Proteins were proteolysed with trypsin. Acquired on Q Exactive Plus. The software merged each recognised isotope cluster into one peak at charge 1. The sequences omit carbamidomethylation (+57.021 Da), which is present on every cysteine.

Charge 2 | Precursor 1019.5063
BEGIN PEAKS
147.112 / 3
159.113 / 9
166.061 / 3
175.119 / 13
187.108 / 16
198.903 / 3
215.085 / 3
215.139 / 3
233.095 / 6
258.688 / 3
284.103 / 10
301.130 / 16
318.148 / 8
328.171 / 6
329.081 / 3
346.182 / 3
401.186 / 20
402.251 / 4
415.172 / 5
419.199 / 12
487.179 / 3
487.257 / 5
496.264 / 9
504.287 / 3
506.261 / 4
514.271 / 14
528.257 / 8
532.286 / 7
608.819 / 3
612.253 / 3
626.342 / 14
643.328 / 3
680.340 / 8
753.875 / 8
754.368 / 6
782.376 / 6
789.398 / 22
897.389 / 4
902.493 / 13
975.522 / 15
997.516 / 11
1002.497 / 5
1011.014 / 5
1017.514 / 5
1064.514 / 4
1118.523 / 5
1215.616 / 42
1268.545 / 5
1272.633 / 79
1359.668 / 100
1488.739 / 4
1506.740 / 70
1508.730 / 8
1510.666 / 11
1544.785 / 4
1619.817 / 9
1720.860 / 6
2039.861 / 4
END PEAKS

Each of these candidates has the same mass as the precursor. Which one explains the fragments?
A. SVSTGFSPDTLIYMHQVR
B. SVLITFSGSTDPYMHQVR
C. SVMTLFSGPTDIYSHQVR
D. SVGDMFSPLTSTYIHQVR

C = SVMTLFSGPTDIYSHQVR.

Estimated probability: 0.99
Interpreted peaks:
- 175.119: y1 +R
- 402.251: y3 +QV
- 626.342: y5 +SH
- 789.398: y6 +Y
- 902.493: y7 +I
- 1017.514: y8 +D
- 1215.616: y10 +PT
- 1272.633: y11 +G
- 1359.668: y12 +S
- 680.340: y12++
- 1506.740: y13 +F
- 753.875: y13++
- 1619.817: y14 +L
- 1720.860: y15 +T
- 187.108: b2 +SV
- 318.148: b3 +M
- 419.199: b4 +T
- 532.286: b5 +L
- 1488.739: y13-H2O
- 401.186: b4-H2O
- 514.271: b5-H2O
- 1118.523: b11-H2O
- 159.113: a2
- 504.287: a5
- 215.085: internal MT-H2O
- 215.139: internal TL
- 233.095: internal MT
- 328.171: internal MTL-H2O
- 346.182: internal MTL